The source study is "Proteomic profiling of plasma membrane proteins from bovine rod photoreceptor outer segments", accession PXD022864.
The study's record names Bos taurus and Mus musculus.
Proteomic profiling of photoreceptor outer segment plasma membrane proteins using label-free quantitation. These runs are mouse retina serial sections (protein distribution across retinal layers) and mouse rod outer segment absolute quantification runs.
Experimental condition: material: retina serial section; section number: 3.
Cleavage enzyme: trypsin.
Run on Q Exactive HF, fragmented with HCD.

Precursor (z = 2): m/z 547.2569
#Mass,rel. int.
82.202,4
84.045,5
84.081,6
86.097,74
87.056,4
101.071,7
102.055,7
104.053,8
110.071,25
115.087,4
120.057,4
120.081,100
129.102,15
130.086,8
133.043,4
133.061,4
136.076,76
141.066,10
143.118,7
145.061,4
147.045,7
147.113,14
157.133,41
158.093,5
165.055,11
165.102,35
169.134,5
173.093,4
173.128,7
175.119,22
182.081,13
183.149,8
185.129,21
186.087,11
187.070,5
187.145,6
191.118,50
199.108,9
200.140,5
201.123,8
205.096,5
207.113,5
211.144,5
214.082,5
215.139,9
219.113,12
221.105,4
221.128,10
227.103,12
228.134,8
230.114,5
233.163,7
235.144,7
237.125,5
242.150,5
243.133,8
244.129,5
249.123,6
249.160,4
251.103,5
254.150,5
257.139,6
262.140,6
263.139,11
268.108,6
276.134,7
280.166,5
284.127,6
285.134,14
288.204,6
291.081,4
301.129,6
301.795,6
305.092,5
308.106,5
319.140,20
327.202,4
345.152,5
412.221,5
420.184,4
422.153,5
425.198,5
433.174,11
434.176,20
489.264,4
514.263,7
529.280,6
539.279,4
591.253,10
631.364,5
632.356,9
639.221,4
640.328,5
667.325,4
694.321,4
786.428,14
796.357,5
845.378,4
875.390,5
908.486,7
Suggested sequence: AFGNLGNTHY, fair, 65%; something else, speculative, 35%
Neutral mass: 1092.499 Da
Labelled peaks: 86.097: imm L/I, 87.056: imm N, 110.071: imm H, 120.081: imm F, 136.076: imm Y, 182.081: y1, 191.118: a2, 219.113: b2, 276.134: b3, 301.129: y2-H2O, 319.140: y2, 420.184: y3, 591.253: y5, 875.390: y8